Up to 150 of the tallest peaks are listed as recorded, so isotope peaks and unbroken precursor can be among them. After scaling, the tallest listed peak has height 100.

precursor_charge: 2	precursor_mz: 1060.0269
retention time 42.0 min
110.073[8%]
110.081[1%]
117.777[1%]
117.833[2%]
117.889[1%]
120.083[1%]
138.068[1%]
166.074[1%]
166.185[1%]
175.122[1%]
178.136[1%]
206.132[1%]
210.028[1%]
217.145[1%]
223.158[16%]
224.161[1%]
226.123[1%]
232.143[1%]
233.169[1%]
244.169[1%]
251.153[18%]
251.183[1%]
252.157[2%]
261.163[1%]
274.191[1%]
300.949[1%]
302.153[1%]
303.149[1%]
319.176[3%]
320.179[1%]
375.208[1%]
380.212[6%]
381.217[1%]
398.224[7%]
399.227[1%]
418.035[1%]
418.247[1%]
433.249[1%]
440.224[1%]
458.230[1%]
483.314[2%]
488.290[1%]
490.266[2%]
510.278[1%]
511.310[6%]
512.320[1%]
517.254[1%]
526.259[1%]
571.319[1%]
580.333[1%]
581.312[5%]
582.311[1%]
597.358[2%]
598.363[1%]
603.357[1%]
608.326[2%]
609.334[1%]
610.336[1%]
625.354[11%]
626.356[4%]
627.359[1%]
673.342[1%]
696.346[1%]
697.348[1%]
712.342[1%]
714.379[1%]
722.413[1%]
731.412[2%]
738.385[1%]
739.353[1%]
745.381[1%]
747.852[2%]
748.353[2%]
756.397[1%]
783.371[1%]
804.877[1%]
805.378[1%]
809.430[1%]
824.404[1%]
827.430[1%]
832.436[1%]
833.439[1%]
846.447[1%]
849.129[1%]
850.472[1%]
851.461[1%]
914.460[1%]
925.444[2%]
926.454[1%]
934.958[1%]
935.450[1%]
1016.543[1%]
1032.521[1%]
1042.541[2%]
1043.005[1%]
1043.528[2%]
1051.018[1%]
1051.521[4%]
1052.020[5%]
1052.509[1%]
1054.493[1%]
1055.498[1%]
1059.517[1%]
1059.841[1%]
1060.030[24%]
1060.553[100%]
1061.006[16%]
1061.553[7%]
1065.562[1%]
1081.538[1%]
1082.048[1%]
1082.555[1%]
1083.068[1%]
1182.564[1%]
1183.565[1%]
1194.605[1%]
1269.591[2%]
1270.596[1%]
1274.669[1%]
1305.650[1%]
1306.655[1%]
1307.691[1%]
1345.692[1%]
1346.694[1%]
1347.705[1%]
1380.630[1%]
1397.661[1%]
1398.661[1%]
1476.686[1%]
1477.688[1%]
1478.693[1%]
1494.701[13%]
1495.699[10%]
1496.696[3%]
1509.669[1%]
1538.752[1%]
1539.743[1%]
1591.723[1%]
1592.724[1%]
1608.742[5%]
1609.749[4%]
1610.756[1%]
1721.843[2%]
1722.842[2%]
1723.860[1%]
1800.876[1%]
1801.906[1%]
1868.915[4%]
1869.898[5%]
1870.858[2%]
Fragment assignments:
m/z 175.122: y1
m/z 232.143: y2
m/z 319.176: y3
m/z 418.247: y4
m/z 581.312: y5
m/z 696.346: y6
m/z 824.404: y7
m/z 925.444: y8
m/z 1054.493: y9
m/z 1182.564: y10
m/z 1269.591: y11
m/z 1397.661: y12
m/z 1494.701: y13
m/z 747.852: y13 2+
m/z 1608.742: y14
m/z 804.877: y14 2+
m/z 1721.843: y15
m/z 1868.915: y16
m/z 934.958: y16 2+
m/z 251.153: b2
m/z 398.224: b3
m/z 511.310: b4
m/z 625.354: b5
m/z 722.413: b6
m/z 850.472: b7
m/z 1065.562: b9
m/z 1194.605: b10
m/z 1538.752: b13
m/z 1800.876: b15
m/z 302.153: y3-NH3
m/z 1380.630: y12-NH3
m/z 1476.686: y13-H2O
m/z 1477.688: y13-NH3
m/z 1591.723: y14-NH3
m/z 380.212: b3-H2O
m/z 608.326: b5-NH3
m/z 1869.898: b16-H2O
m/z 223.158: a2
m/z 483.314: a4
m/z 597.358: a5
m/z 1051.018: p-H2O 2+
m/z 1051.521: p-NH3 2+
m/z 1060.030: p 2+
m/z 226.123: int(PQ)
m/z 233.169: int(IF-CO)
m/z 261.163: int(IF)
m/z 375.208: int(FLN)
m/z 488.290: int(IFLN)
m/z 110.073: Imm-H
m/z 120.083: Imm-F
m/z 224.161: a2 iso1
m/z 252.157: b2 iso1
m/z 320.179: y3 iso1
m/z 381.217: b3-H2O iso1
m/z 399.227: b3 iso1
m/z 582.311: y5 iso1
m/z 598.363: a5 iso1
m/z 609.334: b5-NH3 iso1
m/z 610.336: b5-NH3 iso2
m/z 626.356: b5 iso1
m/z 627.359: b5 iso2
m/z 697.348: y6 iso1
m/z 748.353: y13 2+ iso1
m/z 805.378: y14 2+ iso1
m/z 926.454: y8 iso1
m/z 1052.020: p-NH3 2+ iso1
m/z 1055.498: y9 iso1
m/z 1183.565: y10 iso1
m/z 1270.596: y11 iso1
m/z 1398.661: y12 iso1
m/z 1478.693: y13-NH3 iso1
m/z 1495.699: y13 iso1
m/z 1496.696: y13 iso2
m/z 1539.743: b13 iso1
m/z 1592.724: y14-NH3 iso1
m/z 1609.749: y14 iso1
m/z 1610.756: y14 iso2
m/z 1722.842: y15 iso1
Assignment: HIFLNPQSQETQDYVSGR, probability 0.99
Modifications: none; Chemical formula: C92H139N27O31; Calculated monoisotopic mass: 2118.0130 Da; Cleavages seen: 16 of 17; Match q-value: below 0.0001; Residues the ladder does not order: H1-I2

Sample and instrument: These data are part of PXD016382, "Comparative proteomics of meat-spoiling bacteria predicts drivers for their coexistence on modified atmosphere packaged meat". Sample details: material: bacterial cells; medium: meat simulation medium; time: exponential growth phase. Protease: trypsin. Peptides were fragmented with HCD and the spectra were recorded on Q Exactive HF-X.